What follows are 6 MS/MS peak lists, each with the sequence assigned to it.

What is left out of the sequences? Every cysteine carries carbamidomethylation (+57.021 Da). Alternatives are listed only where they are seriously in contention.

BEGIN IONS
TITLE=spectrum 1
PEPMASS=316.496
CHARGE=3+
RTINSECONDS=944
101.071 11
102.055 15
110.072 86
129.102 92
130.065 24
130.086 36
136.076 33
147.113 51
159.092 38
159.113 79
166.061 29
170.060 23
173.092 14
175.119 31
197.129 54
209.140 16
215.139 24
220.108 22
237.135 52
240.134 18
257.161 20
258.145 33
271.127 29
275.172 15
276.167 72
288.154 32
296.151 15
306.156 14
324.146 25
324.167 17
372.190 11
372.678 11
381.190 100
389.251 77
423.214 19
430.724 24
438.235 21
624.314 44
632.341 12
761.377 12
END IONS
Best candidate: SVEAGN[Deamidated]LEK
P(correct): 90%
Close rivals: none close
Modified residues: deamidation on N6 | Theoretical neutral mass: 946.4607 Da | Bonds covered: 3 of 8 | Neutral mass: 946.466 Da
Peaks accounted for: imm(E) 102.055, y1-H2O 129.102, y1-NH3 130.086, y1 147.113, a2 159.113, y2-H2O 258.145, a3 288.154, y7-H2O^2+ 372.190, y7-NH3^2+ 372.678, y7^2+ 381.190, y8^2+ 430.724, y7 761.377

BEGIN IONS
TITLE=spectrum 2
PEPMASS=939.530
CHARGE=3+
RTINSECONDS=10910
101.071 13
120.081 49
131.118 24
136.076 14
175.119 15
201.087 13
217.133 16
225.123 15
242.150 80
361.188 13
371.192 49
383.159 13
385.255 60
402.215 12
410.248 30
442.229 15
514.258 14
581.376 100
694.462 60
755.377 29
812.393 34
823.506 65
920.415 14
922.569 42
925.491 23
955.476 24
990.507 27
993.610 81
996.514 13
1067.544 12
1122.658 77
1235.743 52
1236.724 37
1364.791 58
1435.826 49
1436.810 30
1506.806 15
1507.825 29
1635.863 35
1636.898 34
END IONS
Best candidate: [Carbamyl]-QPVLGFVRLQEAAELEAVELPVPIR
P(correct): 99%
Close rivals: none close
Modified residues: carbamylation on the N-terminus | Theoretical neutral mass: 2815.5596 Da | Bonds covered: 12 of 24 | Protein match: Band 3 anion transport protein (SLC4A1, P02730) | Protein positions: 239-263 | Neutral mass: 2815.568 Da
Peaks accounted for: imm(Q) 101.071, imm(F) 120.081, y1 175.119, int EA 201.087, int LQ 242.150, int LQE 371.192, y3 385.255, int LQEA 442.229, y5 581.376, y6 694.462, y7 823.506, y8 922.569, y9 993.610, y10 1122.658, y11 1235.743, y12 1364.791, y13 1435.826, y15 1635.863

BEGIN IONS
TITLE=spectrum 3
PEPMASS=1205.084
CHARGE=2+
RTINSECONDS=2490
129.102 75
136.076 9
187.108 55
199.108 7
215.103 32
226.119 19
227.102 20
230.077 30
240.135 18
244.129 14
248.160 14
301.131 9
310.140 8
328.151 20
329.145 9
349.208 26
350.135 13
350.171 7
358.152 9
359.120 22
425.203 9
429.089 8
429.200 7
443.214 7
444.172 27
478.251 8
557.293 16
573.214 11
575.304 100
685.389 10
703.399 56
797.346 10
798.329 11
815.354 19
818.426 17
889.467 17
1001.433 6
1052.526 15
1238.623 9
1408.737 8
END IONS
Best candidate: DVNDEKNWGLSVYADKPETTK
P(correct): 99%
Close rivals: none close
Modified residues: none | Theoretical neutral mass: 2408.1496 Da | Bonds covered: 15 of 20 | Protein match: Alpha-1-acid glycoprotein 1 (ORM1, P02763) | Protein positions: 133-153 | Neutral mass: 2408.153 Da
Peaks accounted for: y1-H2O 129.102, imm(Y) 136.076, a2 187.108, int PE-CO 199.108, b2 215.103, int PE 227.102, int ND 230.077, int DK 244.129, y2 248.160, int NW 301.131, int PET-H2O 310.140, int PET 328.151, b3 329.145, y3 349.208, int YAD 350.135, int SVY 350.171, int NWG 358.152, int NDE 359.120, int PETT 429.200, b4 444.172, y4 478.251, y5-H2O 557.293, b5 573.214, y5 575.304, y6-H2O 685.389, y6 703.399, b7-H2O 797.346, b7-NH3 798.329, b7 815.354, y7 818.426, y8 889.467, b8 1001.433, y9 1052.526, y11 1238.623, y13 1408.737

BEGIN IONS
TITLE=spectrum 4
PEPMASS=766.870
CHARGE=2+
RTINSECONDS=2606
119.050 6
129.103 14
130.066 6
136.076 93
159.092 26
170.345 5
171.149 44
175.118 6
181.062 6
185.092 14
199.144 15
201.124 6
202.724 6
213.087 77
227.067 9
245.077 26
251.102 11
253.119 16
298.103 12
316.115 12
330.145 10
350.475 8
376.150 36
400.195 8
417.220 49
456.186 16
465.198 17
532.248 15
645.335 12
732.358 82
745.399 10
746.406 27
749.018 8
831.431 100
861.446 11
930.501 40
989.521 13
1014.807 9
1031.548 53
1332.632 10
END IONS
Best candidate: EDAWTVVSLDNQR
P(correct): 99%
Close rivals: none close
Modified residues: none | Theoretical neutral mass: 1531.7267 Da | Bonds covered: 10 of 12 | Protein match: Methionine aminopeptidase 1D, mitochondrial (METAP1D, Q6UB28) | Protein positions: 298-310 | Neutral mass: 1531.725 Da
Peaks accounted for: imm(W) 159.092, int VV-CO 171.149, y1 175.118, int VV 199.144, int TV 201.124, b2-H2O 227.067, b2 245.077, b3-H2O 298.103, b3 316.115, y3-NH3 400.195, y3 417.220, y4 532.248, y5 645.335, y6 732.358, y7 831.431, y8 930.501, y9 1031.548

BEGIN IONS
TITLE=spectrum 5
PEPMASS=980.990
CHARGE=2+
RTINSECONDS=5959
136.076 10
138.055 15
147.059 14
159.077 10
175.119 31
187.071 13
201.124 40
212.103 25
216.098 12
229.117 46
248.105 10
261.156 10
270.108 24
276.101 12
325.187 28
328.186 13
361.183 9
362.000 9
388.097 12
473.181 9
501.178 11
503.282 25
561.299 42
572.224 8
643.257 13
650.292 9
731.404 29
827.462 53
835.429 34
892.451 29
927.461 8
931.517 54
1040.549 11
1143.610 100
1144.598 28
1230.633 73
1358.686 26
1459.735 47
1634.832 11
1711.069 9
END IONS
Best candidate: [Carbamyl]-DIVMTQSPDSLAVSLGER
P(correct): 99%
Close rivals: none close
Modified residues: carbamylation on the N-terminus | Theoretical neutral mass: 1959.9572 Da | Bonds covered: 9 of 17 | Protein match: Immunoglobulin kappa variable 4-1 (IGKV4-1, P06312) | Protein positions: 21-38 | Neutral mass: 1959.965 Da
Peaks accounted for: int GE-CO 159.077, y1 175.119, int GE 187.071, int SL 201.124, int QS 216.098, y3 361.183, y5 561.299, y7 731.404, y8-NH3 827.462, y9 931.517, y11 1143.610, y12 1230.633, y13 1358.686, y14 1459.735

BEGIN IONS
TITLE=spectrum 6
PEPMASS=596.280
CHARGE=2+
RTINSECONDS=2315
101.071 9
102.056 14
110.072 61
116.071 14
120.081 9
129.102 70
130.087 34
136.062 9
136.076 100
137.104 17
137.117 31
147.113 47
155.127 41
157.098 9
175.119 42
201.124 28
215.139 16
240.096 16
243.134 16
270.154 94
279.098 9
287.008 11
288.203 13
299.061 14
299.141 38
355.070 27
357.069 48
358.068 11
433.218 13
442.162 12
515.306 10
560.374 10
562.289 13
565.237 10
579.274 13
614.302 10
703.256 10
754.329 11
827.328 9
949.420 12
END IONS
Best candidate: [Acetyl]-WYWYYIR
P(correct): 85%
Close rivals: anything else [15%]
Modified residues: acetylation on the N-terminus | Theoretical neutral mass: 1190.5549 Da | Bonds covered: 2 of 6 | Neutral mass: 1190.545 Da
Peaks accounted for: imm(Y) 136.076, y1 175.119, y2 288.203

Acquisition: The sample was prepared from Homo sapiens. These are HCD spectra.